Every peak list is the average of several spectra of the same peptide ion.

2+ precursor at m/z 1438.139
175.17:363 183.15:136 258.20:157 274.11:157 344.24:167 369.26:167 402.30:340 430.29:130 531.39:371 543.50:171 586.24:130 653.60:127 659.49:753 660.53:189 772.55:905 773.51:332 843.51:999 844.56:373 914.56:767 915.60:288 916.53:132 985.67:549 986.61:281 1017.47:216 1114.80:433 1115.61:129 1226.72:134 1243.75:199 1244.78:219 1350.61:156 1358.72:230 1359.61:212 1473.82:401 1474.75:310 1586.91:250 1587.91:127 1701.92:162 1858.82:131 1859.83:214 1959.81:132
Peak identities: 175.17 (y(1)+), 274.11 (y(2)+), 402.30 (y(3)+), 531.39 (y(4)+), 659.49 (y(5)+), 772.55 (y(6)+), 843.51 (y(7)+), 914.56 (y(8)+), 985.67 (y(9)+), 1114.80 (y(10)+), 1243.75 (y(11)+), 1358.72 (y(12)+), 1473.82 (y(13)+), 1586.91 (y(14)+), 1858.82 (y(17)+), 344.24 (b(3)+), 543.50 (b(5)+), 1017.47 (b(9)+), 1226.72 (y(11)-NH3+), 660.53 (y(5)+ M+1), 773.51 (y(6)+ M+1), 844.56 (y(7)+ M+1), 915.60 (y(8)+ M+1), 986.61 (y(9)+ M+1), 1115.61 (y(10)+ M+1), 1359.61 (y(12)+ M+1), 1474.75 (y(13)+ M+1), 1587.91 (y(14)+ M+1)
Peptide call: LDDAQEEDTGTNLDDEEAAALQEQVR (99%)
Chemical formula: C115H183N33O53
Bonds covered: 17 of 25
Order not shown by the fragments: L1-D3, A4-Q5, E6-T9, G10-N12

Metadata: The sample derives from Zea mays. The spectra were recorded with HCD fragmentation. Fragment masses are of low resolution, good to about 0.5 m/z.